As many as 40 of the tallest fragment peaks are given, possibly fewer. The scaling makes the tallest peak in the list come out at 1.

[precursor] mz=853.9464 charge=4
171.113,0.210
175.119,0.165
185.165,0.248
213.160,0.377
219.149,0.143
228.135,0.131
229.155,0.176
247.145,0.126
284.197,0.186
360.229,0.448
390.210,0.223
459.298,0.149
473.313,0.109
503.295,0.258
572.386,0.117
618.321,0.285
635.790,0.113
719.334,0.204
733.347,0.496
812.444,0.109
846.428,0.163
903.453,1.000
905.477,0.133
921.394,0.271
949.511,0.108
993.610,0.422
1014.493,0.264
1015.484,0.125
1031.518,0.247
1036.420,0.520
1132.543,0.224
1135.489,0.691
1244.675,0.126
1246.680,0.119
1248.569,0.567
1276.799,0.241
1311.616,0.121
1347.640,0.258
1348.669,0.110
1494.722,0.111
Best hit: GIIPGIKVDKGVVPLM[Oxidation]GSEGESTTQGLDDLSQR
How sure: 90%
Modifications: oxidation on M16
Chemical formula: C145H246N40O52S
Theoretical neutral mass: 3411.7555 Da
Backbone bonds with an ion: 12 of 32
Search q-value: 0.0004
Stretches of unproven order: G1-I2, P4-G11, P14-T24, S31-Q32
Explained peaks: 175.119 = y1, 390.210 = y3, 503.295 = y4, 618.321 = y5, 733.347 = y6, 846.428 = y7, 903.453 = y8, 1031.518 = y9, 171.113 = b2, 284.197 = b3, 360.229 = b11³⁺, 1276.799 = b13, 1014.493 = y9-NH3

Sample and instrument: Experimental condition: organism: Pseudodiploria strigosa; material: coral nubbin (tissue with skeleton). Digestion of the proteins employed trypsin. For these measurements the instrument was Orbitrap Fusion Lumos.